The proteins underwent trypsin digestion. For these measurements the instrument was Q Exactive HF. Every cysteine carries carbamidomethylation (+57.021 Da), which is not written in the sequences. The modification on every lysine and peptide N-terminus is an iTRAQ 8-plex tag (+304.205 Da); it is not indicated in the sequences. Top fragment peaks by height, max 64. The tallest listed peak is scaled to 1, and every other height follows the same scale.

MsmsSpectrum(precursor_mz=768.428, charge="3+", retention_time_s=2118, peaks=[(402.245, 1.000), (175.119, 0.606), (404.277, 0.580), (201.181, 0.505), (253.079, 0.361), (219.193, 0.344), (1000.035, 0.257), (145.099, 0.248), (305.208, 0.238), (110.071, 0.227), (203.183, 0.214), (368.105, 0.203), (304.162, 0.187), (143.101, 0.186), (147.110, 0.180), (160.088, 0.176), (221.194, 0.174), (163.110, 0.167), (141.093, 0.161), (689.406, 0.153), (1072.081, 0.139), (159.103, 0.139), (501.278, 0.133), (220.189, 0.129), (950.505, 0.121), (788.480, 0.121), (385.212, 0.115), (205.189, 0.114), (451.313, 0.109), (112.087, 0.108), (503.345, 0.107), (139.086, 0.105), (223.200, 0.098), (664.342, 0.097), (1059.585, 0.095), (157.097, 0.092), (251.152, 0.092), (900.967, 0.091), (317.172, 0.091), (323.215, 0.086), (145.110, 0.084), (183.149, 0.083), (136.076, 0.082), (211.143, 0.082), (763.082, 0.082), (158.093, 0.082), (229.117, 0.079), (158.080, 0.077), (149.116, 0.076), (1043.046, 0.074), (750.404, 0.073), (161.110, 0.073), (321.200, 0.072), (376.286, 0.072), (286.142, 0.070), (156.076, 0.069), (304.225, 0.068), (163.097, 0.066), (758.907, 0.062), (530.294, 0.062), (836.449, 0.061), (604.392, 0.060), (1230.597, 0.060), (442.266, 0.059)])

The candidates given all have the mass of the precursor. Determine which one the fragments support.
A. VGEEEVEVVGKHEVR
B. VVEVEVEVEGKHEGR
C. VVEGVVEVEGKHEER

Option C: VVEGVVEVEGKHEER. Totals of matched b and y ions: 3 for A, 6 for B and 11 for C.

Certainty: firm, 99%
Peak assignments: 175.119 is y1, 404.277 is b1, 110.071 is immonium H, 304.162 is y2, 689.406 is b4, 950.505 is y14^2+, 788.480 is b5, 112.087 is immonium R-NH3, 503.345 is b2, 1059.585 is y6, 900.967 is y13^2+, 158.093 is y1-NH3, 376.286 is a1, 530.294 is y6^2+, 836.449 is y12^2+, 604.392 is a3